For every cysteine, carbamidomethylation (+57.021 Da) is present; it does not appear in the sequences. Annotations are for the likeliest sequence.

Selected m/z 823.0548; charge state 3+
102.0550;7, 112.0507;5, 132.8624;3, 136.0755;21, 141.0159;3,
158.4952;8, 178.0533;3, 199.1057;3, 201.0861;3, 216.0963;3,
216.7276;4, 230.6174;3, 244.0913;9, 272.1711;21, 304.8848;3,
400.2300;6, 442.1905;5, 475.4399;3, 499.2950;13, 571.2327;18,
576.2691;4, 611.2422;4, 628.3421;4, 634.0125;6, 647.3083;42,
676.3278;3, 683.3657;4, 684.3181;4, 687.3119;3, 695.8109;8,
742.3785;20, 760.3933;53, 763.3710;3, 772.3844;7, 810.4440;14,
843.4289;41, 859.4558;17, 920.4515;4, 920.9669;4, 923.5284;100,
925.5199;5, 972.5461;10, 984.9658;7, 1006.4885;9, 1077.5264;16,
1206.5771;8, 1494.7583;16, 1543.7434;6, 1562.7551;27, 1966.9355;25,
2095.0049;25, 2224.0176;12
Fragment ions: 102.0550 [a1], 136.0755 [Y immonium], 201.0861 [int EA], 216.0963 [a2], 244.0913 [b2], 272.1711 [y2], 400.2300 [y3], 499.2950 [y4], 611.2422 [b5-H2O], 628.3421 [y5], 695.8109 [b11++], 742.3785 [y6], 843.4289 [y7], 1006.4885 [y8], 1077.5264 [y9], 1206.5771 [y10], 1562.7551 [y13], 1966.9355 [y16], 2095.0049 [y17]
Proposed peptide: ENEQQYIREAEAYTNEVQPR - high, 99%
Modified residues: none
Calculated mass: 2466.1411 Da
Precursor error: +0.6 ppm
Explained intensity: 41%
Backbone bonds with an ion: 13 of 19
Organism: Escherichia coli
Residues whose order the peaks leave open: E1-N2, Q5-I7, R8-A10, P19-R20

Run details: Material from Escherichia coli was analysed. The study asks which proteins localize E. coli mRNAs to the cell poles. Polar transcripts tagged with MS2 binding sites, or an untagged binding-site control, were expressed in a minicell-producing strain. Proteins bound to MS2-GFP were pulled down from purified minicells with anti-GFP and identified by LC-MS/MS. Sample conditions: strain: chi1488 (minicell-producing); material: minicells (cell poles); extract: anti-GFP pull-down of MS2-GFP-bound RNA, on-bead tryptic digest. The enzyme used for digestion was trypsin. Acquisition was done on Q Exactive Plus. The software merged each recognised isotope cluster into one peak at charge 1.